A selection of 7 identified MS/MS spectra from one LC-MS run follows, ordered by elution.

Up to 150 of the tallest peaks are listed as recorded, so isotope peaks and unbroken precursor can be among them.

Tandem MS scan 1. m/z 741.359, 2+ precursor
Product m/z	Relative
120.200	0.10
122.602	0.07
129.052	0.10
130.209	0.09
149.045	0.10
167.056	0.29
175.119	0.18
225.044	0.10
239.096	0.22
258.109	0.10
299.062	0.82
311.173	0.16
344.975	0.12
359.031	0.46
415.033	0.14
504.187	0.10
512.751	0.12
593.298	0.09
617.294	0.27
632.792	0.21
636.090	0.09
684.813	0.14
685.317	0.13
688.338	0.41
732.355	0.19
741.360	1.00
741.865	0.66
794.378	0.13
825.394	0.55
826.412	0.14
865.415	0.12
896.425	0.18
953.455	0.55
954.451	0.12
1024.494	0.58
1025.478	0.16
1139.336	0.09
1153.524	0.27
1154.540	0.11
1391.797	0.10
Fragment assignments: {"741.360": "parent^2", "741.865": "parent^2 isotope", "1024.494": "y(10)", "825.394": "y(7)", "953.455": "y(9)", "688.338": "y(6)", "1153.524": "y(11)", "617.294": "y(5)", "632.792": "y(12)-NH3^2", "732.355": "parent-H2O^2", "896.425": "y(8)", "175.119": "y(1)", "311.173": "b(3)-H2O", "684.813": "y(13)^2", "685.317": "y(13)^2 isotope", "794.378": "b(8)", "512.751": "y(10)^2", "865.415": "b(9)", "954.451": "y(9) isotope", "258.109": "int. QE"}
Interpretation: LSQEAGAHAAQNER
How sure: 99%
Bonds covered: 9 of 13 | Protein's organism: Arabidopsis thaliana

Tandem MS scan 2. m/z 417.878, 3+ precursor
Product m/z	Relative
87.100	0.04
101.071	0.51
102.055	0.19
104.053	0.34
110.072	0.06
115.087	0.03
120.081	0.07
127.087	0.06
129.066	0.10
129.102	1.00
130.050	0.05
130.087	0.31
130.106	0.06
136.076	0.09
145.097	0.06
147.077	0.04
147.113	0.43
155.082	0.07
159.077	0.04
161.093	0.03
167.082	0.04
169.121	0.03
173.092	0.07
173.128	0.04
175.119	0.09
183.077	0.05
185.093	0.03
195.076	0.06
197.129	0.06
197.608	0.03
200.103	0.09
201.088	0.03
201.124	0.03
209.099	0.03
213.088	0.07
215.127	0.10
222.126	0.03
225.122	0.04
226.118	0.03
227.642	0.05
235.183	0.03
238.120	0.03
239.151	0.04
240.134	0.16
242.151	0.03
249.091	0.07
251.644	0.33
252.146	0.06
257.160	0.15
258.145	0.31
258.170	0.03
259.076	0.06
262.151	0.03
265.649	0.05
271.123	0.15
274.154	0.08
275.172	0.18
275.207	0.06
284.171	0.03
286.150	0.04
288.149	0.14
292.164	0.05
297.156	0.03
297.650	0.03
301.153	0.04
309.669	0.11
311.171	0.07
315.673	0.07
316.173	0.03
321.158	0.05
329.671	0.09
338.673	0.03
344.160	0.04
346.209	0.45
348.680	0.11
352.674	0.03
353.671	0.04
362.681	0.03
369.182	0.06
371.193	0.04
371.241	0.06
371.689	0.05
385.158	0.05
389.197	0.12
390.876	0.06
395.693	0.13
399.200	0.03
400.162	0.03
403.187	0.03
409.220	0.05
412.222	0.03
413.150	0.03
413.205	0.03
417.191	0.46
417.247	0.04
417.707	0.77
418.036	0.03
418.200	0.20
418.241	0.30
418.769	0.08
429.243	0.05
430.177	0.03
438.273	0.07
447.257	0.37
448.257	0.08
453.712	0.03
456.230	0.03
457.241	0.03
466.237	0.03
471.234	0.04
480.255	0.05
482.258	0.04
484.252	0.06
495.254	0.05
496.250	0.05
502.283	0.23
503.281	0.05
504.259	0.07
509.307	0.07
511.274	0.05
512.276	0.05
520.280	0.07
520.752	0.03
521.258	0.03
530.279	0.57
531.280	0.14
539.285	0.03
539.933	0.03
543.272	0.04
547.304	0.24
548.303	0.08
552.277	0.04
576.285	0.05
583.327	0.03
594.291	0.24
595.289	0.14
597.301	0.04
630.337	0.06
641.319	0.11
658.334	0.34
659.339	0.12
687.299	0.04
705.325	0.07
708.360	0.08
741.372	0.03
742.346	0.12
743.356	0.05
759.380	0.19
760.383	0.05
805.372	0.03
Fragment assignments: {"129.102": "y(1)-H2O", "530.279": "b(4)", "101.071": "Q immonium", "346.209": "y(3)", "147.113": "y(1)", "447.257": "y(4)", "658.334": "b(5)", "104.053": "M immonium", "130.087": "y(1)-NH3", "258.145": "y(2)-NH3", "594.291": "y(5)", "502.283": "a(4)", "102.055": "E immonium", "275.172": "y(2)", "271.123": "b(2)-NH3", "257.160": "y(2)-H2O", "531.280": "b(4) isotope", "595.289": "y(5) isotope", "288.149": "b(2)", "389.197": "a(3)", "659.339": "b(5) isotope", "215.127": "y(4)-H2O^2", "200.103": "int. AQ", "329.671": "b(5)^2", "448.257": "y(4) isotope", "173.092": "int. TA", "705.325": "y(6)-NH3", "249.091": "int. M[Oxidation]T", "155.082": "int. TA-H2O", "130.106": "y(1)-H2O isotope", "145.097": "int. TA-CO", "630.337": "a(5)", "409.220": "y(7)-H2O^2", "429.243": "y(4)-H2O", "576.285": "y(5)-H2O", "265.649": "y(5)-CH4SO^2", "321.158": "b(5)-NH3^2", "286.150": "int. RE", "552.277": "y(9)-NH3^2", "301.153": "int. TAQ", "371.193": "int. ELQ", "209.099": "b(3)^2", "805.372": "b(6)", "297.650": "y(5)^2", "400.162": "b(3)-NH3", "242.151": "int. LQ", "352.674": "y(6)-H2O^2", "453.712": "b(7)^2", "741.372": "b(6)-CH4SO", "403.187": "b(6)^2"}
Interpretation: MRELQM[Oxidation]TAQK
How sure: 99%
Bonds covered: 8 of 9

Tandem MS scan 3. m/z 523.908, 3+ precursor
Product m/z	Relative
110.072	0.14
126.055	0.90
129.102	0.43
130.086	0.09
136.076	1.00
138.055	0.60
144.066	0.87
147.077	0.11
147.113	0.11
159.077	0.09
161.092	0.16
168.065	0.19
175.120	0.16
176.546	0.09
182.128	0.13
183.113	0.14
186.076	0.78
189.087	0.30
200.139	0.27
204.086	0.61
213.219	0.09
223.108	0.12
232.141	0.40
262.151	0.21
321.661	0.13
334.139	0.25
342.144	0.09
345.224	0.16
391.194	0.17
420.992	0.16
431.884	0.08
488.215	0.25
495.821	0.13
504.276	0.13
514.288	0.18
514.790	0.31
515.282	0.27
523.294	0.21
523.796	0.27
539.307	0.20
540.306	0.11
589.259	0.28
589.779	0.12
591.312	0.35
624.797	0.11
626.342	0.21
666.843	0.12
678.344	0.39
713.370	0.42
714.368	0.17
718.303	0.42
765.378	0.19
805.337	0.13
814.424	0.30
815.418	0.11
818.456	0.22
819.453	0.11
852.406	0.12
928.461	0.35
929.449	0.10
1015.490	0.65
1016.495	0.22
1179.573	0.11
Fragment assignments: {"718.303": "b(6)", "678.344": "y(6)", "591.312": "y(5)", "589.259": "b(5)", "488.215": "b(4)", "262.151": "y(2)", "765.378": "y(7)", "391.194": "y(3)", "175.120": "y(1)", "504.276": "y(4)", "805.337": "b(7)", "852.406": "y(8)", "342.144": "b(3)-NH3"}
Interpretation: RDSETESSSSLESR
How sure: 90%
Bonds covered: 10 of 13

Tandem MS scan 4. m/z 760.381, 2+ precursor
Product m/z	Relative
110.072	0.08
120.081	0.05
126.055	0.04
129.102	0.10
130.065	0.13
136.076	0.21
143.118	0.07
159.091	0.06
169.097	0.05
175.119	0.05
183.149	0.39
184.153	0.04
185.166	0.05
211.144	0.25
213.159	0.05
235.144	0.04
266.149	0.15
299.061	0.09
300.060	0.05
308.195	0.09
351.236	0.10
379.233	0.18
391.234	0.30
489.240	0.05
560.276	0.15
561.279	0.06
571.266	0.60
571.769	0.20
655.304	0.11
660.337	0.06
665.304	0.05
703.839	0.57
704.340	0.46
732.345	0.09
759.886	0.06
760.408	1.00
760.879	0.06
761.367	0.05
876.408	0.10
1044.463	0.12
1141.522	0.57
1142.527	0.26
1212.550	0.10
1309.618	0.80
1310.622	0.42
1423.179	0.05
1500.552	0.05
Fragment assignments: {"1309.618": "y(12)", "571.266": "y(10)^2", "1141.522": "y(10)", "703.839": "y(13)^2", "704.340": "y(13)^2 isotope", "1310.622": "y(12) isotope", "183.149": "a(2)", "1142.527": "y(10) isotope", "211.144": "b(2)", "136.076": "Y immonium", "571.769": "y(10)^2 isotope", "379.233": "b(4)", "266.149": "int. PPA", "1044.463": "y(9)", "655.304": "y(12)^2", "1212.550": "y(11)", "351.236": "a(4)", "308.195": "b(3)", "732.345": "y(6)", "169.097": "int. PA", "184.153": "a(2) isotope"}
Interpretation: LPPAPPQSGSSYRY
How sure: 90%
Bonds covered: 6 of 13

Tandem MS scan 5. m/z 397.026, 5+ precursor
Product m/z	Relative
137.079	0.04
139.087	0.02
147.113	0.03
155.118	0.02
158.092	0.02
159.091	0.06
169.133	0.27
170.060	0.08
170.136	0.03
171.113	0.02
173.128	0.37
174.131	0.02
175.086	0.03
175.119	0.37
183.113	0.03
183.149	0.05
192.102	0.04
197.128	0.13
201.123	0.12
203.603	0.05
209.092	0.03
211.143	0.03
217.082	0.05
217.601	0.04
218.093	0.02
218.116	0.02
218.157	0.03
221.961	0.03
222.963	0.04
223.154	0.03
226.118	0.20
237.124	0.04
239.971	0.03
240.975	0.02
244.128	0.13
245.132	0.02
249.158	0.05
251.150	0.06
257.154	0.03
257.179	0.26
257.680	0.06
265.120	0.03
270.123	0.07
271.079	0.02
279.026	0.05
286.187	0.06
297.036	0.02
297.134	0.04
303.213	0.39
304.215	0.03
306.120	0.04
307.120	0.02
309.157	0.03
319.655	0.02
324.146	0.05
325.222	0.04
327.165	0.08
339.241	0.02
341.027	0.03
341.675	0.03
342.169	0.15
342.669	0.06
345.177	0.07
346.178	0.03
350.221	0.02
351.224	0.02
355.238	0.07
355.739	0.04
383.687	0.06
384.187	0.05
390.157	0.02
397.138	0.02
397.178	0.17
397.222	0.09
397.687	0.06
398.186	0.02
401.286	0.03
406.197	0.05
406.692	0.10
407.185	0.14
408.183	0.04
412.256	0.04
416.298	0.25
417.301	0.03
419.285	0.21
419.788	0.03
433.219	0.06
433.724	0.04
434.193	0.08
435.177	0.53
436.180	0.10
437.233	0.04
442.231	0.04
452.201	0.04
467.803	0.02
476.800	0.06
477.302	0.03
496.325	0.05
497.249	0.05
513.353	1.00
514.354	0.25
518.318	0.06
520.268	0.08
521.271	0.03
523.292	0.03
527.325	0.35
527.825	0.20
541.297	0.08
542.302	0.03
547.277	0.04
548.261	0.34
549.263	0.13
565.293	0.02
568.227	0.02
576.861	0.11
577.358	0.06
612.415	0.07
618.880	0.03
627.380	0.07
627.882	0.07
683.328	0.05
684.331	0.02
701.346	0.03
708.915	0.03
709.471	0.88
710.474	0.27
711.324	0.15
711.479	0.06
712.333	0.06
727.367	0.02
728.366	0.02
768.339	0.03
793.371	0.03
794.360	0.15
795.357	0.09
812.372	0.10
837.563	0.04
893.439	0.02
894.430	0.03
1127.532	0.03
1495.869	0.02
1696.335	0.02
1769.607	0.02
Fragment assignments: {"513.353": "y(4)", "709.471": "y(6)", "435.177": "b(3)-NH3", "303.213": "y(2)", "173.128": "int. TV-CO", "175.119": "y(1)", "527.325": "y(9)^2", "548.261": "b(4)-NH3", "710.474": "y(6) isotope", "169.133": "int. PV-CO", "257.179": "y(4)^2", "416.298": "y(3)", "514.354": "y(4) isotope", "419.285": "y(7)^2", "527.825": "y(9)^2 isotope", "711.324": "b(5)-NH3", "549.263": "b(4)-NH3 isotope", "197.128": "int. PV", "244.128": "int. DK", "201.123": "int. TV", "576.861": "y(10)^2", "812.372": "b(6)-NH3", "406.692": "b(6)-NH3^2", "436.180": "b(3)-NH3 isotope", "434.193": "b(3)-H2O", "327.165": "int. TDK-H2O", "627.882": "y(11)^2 isotope", "627.380": "y(11)^2", "355.238": "y(6)^2", "612.415": "y(5)", "345.177": "int. TDK", "159.091": "W immonium", "712.333": "b(5)-NH3 isotope", "257.680": "y(4)^2 isotope", "476.800": "y(8)^2", "286.187": "y(2)-NH3", "518.318": "y(9)-H2O^2", "577.358": "y(10)^2 isotope", "251.150": "int. HL", "711.479": "y(6) 2nd isotope", "183.149": "int. PI-CO", "217.082": "int. TD", "324.146": "int. WH", "406.197": "b(6)-H2O^2", "496.325": "y(4)-NH3", "452.201": "b(3)", "355.739": "y(6)^2 isotope", "837.563": "y(7)", "547.277": "b(4)-H2O", "442.231": "int. TDKP", "297.134": "b(2)-H2O", "217.601": "b(3)-H2O^2", "237.124": "int. YT-CO", "325.222": "int. KPV", "265.120": "int. YT", "223.154": "int. HL-CO", "170.136": "int. PV-CO isotope", "477.302": "y(8)^2 isotope", "708.915": "y(12)^2", "346.178": "int. TDK isotope", "419.788": "y(7)^2 isotope", "211.143": "int. PI", "417.301": "y(3) isotope", "183.113": "int. TV-H2O", "1127.532": "b(9)-NH3", "618.880": "y(11)-NH3^2", "304.215": "y(2) isotope", "467.803": "y(8)-H2O^2", "158.092": "y(1)-NH3", "174.131": "int. TV-CO isotope", "565.293": "b(4)", "218.093": "b(3)-NH3^2", "339.241": "int. PIK", "245.132": "int. DK isotope"}
Interpretation: QWHLYTVTDKPVPIKR
How sure: 99%
Bonds covered: 13 of 15

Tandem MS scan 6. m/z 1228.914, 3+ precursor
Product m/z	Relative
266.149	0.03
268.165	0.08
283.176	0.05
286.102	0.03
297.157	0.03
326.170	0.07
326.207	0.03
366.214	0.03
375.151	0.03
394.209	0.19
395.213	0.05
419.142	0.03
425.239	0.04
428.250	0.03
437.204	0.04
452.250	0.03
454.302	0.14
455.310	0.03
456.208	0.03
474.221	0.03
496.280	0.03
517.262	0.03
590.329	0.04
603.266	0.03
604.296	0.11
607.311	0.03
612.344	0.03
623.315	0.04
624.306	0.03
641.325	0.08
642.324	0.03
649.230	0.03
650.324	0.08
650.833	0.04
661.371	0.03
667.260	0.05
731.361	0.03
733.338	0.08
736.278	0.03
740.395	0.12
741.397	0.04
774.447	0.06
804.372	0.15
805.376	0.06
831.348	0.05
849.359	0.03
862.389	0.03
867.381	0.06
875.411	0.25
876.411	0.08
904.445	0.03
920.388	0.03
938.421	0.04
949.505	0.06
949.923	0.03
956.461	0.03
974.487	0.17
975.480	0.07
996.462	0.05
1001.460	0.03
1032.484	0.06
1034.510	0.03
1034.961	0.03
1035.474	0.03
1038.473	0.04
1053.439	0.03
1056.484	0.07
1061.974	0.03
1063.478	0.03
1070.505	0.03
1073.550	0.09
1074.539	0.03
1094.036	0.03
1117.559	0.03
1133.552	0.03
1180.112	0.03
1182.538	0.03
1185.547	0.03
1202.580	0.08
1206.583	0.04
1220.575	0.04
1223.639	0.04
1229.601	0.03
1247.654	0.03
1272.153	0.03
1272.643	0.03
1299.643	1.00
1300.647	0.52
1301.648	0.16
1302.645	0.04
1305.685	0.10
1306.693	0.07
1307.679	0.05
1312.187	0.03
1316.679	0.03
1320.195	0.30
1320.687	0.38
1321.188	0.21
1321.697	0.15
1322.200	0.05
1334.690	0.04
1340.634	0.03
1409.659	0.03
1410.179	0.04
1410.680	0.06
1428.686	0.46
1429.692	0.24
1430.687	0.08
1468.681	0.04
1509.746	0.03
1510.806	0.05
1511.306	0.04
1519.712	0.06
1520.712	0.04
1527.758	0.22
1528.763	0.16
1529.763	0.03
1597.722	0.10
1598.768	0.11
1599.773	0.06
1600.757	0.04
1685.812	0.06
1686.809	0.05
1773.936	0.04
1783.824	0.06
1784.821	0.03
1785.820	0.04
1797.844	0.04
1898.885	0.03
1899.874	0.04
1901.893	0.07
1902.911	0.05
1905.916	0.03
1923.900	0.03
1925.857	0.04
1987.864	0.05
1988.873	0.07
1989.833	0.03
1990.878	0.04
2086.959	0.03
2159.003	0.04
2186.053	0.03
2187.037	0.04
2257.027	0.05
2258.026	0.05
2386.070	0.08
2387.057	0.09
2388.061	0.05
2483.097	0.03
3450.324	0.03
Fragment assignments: {"1299.643": "y(13)", "1300.647": "y(13) isotope", "1428.686": "y(14)", "875.411": "y(9)", "1429.692": "y(14) isotope", "1527.758": "y(15)", "974.487": "y(10)", "1301.648": "y(13) 2nd isotope", "1528.763": "y(15) isotope", "804.372": "y(8)", "1598.768": "y(16)", "604.296": "y(6)", "1597.722": "b(15)", "1073.550": "y(11)", "2387.057": "b(23) isotope", "641.325": "y(13)-H2O^2", "1430.687": "y(14) 2nd isotope", "650.324": "y(13)^2", "876.411": "y(9) isotope", "733.338": "y(7)", "1202.580": "y(12)", "2386.070": "b(23)", "1901.893": "y(19)", "326.170": "int. VEP", "1783.824": "b(17)", "867.381": "b(8)", "1599.773": "y(16) isotope", "1685.812": "y(17)", "805.376": "y(8) isotope", "1686.809": "y(17) isotope", "2388.061": "b(23) 2nd isotope", "667.260": "b(6)", "1902.911": "y(19) isotope", "2258.026": "b(22) isotope", "2257.027": "b(22)", "1899.874": "b(18) isotope", "1468.681": "b(14)", "1302.645": "y(13) 3rd isotope", "425.239": "int. PEVV", "1785.820": "b(17) 2nd isotope", "938.421": "b(9)", "2086.959": "b(20)", "1185.547": "y(12)-NH3", "1529.763": "y(15) 2nd isotope", "517.262": "y(5)", "736.278": "b(7)-H2O", "1784.821": "b(17) isotope", "419.142": "int. SESD", "1898.885": "b(18)", "1034.961": "b(20)-H2O^2", "920.388": "b(9)-H2O", "1409.659": "y(28)^2", "849.359": "b(8)-H2O", "2483.097": "b(24)", "496.280": "int. PEVVA", "375.151": "int. DTSA", "1509.746": "y(30)^2", "949.923": "b(18)^2", "1053.439": "b(10)", "956.461": "y(10)-H2O"}
Interpretation: FTSESDSIADSSKLESVDTSAVEPEVVAAESGSEPK
How sure: 99%
Bonds covered: 21 of 35

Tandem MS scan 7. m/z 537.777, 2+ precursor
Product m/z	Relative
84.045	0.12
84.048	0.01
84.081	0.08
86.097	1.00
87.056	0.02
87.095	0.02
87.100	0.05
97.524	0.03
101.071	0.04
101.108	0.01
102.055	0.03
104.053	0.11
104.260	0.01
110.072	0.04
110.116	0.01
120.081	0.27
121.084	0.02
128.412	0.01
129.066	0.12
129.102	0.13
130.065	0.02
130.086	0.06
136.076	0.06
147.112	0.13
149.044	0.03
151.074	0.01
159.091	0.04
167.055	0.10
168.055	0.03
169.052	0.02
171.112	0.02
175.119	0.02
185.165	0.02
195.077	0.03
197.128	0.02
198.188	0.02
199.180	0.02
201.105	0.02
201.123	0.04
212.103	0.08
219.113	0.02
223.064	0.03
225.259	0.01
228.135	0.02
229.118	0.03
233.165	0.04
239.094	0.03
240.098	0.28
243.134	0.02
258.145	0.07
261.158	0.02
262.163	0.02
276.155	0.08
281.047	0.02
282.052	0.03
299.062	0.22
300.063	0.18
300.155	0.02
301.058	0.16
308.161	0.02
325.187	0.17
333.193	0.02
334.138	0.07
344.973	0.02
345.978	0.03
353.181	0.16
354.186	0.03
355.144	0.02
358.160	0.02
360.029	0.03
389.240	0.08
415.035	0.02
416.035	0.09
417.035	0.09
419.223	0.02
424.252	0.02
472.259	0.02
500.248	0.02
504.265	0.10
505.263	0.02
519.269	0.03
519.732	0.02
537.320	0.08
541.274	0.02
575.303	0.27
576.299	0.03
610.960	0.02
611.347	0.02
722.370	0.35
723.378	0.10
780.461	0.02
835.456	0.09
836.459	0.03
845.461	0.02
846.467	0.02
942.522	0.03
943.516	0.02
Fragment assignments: {"86.097": "L/I immonium", "722.370": "y(6)", "240.098": "b(2)", "120.081": "F immonium", "575.303": "y(5)", "325.187": "a(3)", "353.181": "b(3)", "147.112": "y(1)", "129.102": "y(1)-H2O", "84.045": "a(1)", "723.378": "y(6) isotope", "504.265": "y(4)", "835.456": "y(7)", "212.103": "a(2)", "276.155": "y(2)", "84.081": "K-NH3 immonium", "389.240": "y(3)", "334.138": "int. FAD", "258.145": "y(2)-H2O", "130.086": "y(1)-NH3", "87.100": "L/I immonium isotope", "101.071": "Q immonium", "233.165": "int. IF-CO", "201.123": "int. DL-CO", "836.459": "y(7) isotope", "102.055": "E immonium", "229.118": "int. DL", "354.186": "b(3) isotope", "300.155": "int. ADL", "243.134": "int. LE", "500.248": "b(4)", "358.160": "int. DLE", "261.158": "int. IF", "121.084": "F immonium isotope", "219.113": "int. FA", "101.108": "K immonium"}
Interpretation: [Gln->pyro-Glu]-QQIFADLEK
How sure: 99%
Bonds covered: 7 of 8

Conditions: Sample from Arabidopsis thaliana. The study asks which proteins are near the Arabidopsis FRIENDLY (FMT) protein during translation, using TurboID proximity labelling. Seedlings expressing Turbo-FMT or the Turbo-YFP control were labelled with biotin, with or without prior cycloheximide to block translation. Biotinylated proteins were purified and identified by LC-MS/MS. Protease used: trypsin. The measurements were made on Q Exactive Plus.